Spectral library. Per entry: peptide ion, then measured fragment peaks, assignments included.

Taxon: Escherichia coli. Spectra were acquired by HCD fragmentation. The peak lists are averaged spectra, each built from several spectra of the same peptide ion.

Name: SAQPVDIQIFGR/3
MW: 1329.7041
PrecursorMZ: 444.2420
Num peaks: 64
101.072 67 immonium Q
110.072 9
115.087 5
116.071 34
120.082 43 immonium F
129.066 6
129.103 37
130.087 11
131.082 29 a2
136.076 11
143.119 8
147.113 18
149.046 9
158.093 8 y1-NH3
159.077 23 b2
167.056 8
169.134 28
171.114 6
173.129 10
175.120 24 y1
183.151 9
185.166 7
197.129 16
201.124 15
215.115 9 y2-NH3
215.140 6
216.136 14
226.120 8
228.135 7
229.156 19
232.142 18 y2
234.147 92
244.131 11
253.069 9
287.057 12
287.136 15 b3
301.676 5
312.157 53 int. PVD
341.020 12
359.030 68
362.184 9 y3-NH3
379.211 57 y3
390.187 9
405.858 16
422.204 6
423.189 8
425.241 6 int. PVDI
429.091 6
435.664 9
436.210 8
453.133 12
492.295 61 y4
558.140 6
598.285 10 b6
602.338 6
603.328 22 y5-NH3
620.355 24 y5
655.193 100
733.438 7 y6
742.225 9
760.236 7
791.279 17
848.467 16 y7
947.534 6 y8
How sure: 0.99

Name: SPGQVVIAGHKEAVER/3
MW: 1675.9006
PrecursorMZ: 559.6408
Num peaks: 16
129.103 100
147.114 26
157.098 55 a2
175.120 27 y1
185.093 48 b2
283.143 27 int. PGQ
302.052 33
498.767 28 y9++
530.632 55 y15+++
555.307 33 y10++
603.314 27 y5
604.844 60 y11++
654.377 56 y12++
746.919 85 y14++
925.487 24 y8
996.533 20 y9
How sure: 0.99